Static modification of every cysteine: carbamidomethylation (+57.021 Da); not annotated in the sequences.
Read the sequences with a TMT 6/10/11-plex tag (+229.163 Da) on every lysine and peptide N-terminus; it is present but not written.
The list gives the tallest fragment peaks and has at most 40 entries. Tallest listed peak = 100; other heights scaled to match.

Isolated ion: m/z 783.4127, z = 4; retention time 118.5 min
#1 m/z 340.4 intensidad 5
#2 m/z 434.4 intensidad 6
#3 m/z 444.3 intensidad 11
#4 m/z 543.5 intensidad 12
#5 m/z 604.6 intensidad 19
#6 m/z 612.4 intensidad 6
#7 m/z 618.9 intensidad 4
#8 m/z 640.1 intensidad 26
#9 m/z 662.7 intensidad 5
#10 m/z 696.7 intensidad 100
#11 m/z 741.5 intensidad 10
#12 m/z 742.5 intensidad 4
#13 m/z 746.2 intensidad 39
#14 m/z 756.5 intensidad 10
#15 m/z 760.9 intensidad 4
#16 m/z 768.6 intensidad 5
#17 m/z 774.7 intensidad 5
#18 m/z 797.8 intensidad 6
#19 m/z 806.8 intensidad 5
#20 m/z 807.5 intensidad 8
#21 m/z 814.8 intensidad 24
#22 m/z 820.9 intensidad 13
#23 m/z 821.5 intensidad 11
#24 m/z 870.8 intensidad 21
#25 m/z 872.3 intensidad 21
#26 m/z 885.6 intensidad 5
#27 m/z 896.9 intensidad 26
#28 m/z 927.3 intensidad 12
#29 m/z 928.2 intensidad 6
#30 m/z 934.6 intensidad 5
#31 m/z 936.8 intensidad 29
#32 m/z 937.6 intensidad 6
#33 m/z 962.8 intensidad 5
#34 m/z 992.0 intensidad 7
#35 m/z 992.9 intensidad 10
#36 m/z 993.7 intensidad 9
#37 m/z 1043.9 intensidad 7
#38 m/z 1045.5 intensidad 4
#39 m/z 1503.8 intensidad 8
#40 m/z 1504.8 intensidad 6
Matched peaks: 340.4: y3(2+), 604.6: y8(2+), 640.1: y9(2+), 746.2: y11(2+), 814.8: y12(2+), 543.5: y12(3+), 872.3: y13(2+), 936.8: y14(2+), 992.9: y15(2+), 1043.9: y16(2+), 768.6: y18(3+), 797.8: y19(3+), 896.9: y22(3+), 444.3: b2, 612.4: b4, 741.5: b5, 885.6: b7, 1045.5: b8, 1503.8: b12, 820.9: b13(2+), 870.8: b14(2+), 927.3: b15(2+), 962.8: b16(2+), 742.5: b5 M+1, 1504.8: b12 M+1
Best candidate: TLPAESGCTIEDHVIAGNVEEFRK (0.99)
Molecular formula: C130[13C]8H222N34[15N]2O44S
Backbone bonds with an ion: 15 of 23
From protein: Cysteine protease ATG4C (ATG4C, Q96DT6)
Location: 58-81
Residues the ladder does not order: T1-L2, P3-A4, G17-E21, F22-K24

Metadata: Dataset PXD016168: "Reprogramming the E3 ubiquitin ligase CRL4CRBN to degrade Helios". The sample originates from Homo sapiens. Sample details: run type: fraction series; strain: Jurkat; material: cells; health: T-cell acute lymphoblastic leukemia cell line; time: 4 hours; tmt channels: vehicle (DMSO) x3, ALV1 1 µM, ALV2 1 µM; fraction: 11. The protease used was trypsin. Mass spectrometer Orbitrap Fusion Lumos, fragmentation CID. The fragment scans are low resolution (about ±0.5 m/z).